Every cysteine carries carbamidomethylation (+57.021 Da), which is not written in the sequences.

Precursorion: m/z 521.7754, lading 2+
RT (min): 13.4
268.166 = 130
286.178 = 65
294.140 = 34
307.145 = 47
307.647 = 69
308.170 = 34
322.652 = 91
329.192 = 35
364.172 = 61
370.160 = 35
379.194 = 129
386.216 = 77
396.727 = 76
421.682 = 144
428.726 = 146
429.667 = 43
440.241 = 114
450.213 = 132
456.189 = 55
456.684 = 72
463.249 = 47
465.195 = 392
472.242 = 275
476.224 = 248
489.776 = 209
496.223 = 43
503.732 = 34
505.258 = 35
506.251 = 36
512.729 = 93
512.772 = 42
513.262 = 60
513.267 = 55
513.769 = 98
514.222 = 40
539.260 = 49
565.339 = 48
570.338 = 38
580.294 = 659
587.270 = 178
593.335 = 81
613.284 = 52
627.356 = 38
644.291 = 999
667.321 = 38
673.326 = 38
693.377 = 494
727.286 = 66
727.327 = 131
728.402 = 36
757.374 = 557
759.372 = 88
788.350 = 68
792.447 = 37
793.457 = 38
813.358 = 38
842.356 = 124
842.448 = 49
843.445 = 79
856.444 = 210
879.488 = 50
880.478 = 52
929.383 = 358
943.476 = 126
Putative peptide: VSVLGHM[Oxidation]QR
Conf.: firm
Elemental formula: C43H75N15O13S | Theoretical neutral mass: 1041.5389 Da | Error: -2.6 ppm | Explained intensity: 61% | Bonds covered: 6 of 8 | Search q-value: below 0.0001 | Residues the ladder does not order: M7-R9
Fragment assignments: b3-H2O 268.166; b3 286.178; y4++ 294.140; internal LGH 308.170; y5++ 322.652; y6++ 379.194; y3-CH4SO 386.216; y7-CH4SO++ 396.727; y7++ 428.726; y8-CH4SO++ 440.241; y3 450.213; y8++ 472.242; precursor-CH4SO++ 489.776; precursor-H2O++ 512.772; precursor-NH3++ 513.262; y5-CH4SO 580.294; y4 587.270; b6 593.335; y5 644.291; y6-CH4SO 693.377; y6 757.374; y7-CH4SO 792.447; y7 856.444; y8 943.476

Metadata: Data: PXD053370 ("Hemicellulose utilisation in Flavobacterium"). Material from Flavobacterium sp. F52 was analysed. Experimental condition: material: whole cells; medium: minimal A medium with glucose. Proteins were cut into peptides with trypsin. The spectra were recorded on Orbitrap Fusion.